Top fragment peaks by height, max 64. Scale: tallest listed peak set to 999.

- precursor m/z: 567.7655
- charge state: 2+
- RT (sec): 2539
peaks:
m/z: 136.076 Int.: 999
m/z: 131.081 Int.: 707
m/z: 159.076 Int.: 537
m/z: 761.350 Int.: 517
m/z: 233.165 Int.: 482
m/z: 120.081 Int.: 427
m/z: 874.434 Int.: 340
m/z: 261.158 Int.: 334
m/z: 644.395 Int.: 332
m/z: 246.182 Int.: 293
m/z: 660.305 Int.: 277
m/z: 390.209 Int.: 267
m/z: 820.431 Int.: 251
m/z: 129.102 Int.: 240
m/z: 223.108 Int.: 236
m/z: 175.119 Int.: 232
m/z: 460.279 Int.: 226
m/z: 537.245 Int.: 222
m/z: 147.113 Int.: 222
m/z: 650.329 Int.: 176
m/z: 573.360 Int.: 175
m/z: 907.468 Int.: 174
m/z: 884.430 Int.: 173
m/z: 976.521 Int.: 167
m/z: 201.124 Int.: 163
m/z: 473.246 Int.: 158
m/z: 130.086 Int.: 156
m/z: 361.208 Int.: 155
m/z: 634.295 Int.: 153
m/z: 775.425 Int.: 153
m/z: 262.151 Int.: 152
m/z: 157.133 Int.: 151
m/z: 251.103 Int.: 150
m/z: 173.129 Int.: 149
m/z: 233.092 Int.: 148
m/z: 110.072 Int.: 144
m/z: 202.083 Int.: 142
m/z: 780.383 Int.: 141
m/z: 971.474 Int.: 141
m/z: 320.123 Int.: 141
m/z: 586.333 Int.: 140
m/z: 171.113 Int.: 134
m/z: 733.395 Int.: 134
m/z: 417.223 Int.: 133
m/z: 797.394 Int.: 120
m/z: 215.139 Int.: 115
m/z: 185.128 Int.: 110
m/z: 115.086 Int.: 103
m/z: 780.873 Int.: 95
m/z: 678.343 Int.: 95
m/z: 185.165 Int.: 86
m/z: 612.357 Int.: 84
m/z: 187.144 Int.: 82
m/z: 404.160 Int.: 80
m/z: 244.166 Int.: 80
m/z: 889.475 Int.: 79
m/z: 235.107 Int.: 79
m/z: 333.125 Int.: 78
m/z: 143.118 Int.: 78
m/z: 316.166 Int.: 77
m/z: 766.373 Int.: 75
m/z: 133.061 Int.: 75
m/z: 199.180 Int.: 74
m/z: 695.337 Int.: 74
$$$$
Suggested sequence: YSSFLM(ox)GASR
Posterior probability: 0.99
Mods: oxidation on M6 | Share of listed intensity explained: 34% | Bond coverage: 7 of 9 | Precursor neutral mass: 1133.516 Da | Order taken from the database: Y1-S2, G7-A8
Annotation:
ion	m/z
y1	175.119
y2	262.151
y4	390.209
y5	537.245
y6	650.329
y7	797.394
y8	884.430
b2	251.103
y5-CH4SO	473.246
y6-CH4SO	586.333
y7-CH4SO	733.395
y8-CH4SO	820.431
y9-CH4SO	907.468
b2-H2O	233.092
b3-H2O	320.123
a2	223.108
imm(F)	120.081
imm(Y)	136.076

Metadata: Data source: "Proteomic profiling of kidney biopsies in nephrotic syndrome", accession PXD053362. Species sampled: Homo sapiens. Sample conditions: material: laser-microdissected kidney biopsy tissue (FFPE); clinical group: idiopathic nephrotic syndrome. The proteins were cleaved with trypsin. The instrument was Orbitrap Exploris 480, and the fragmentation method was HCD.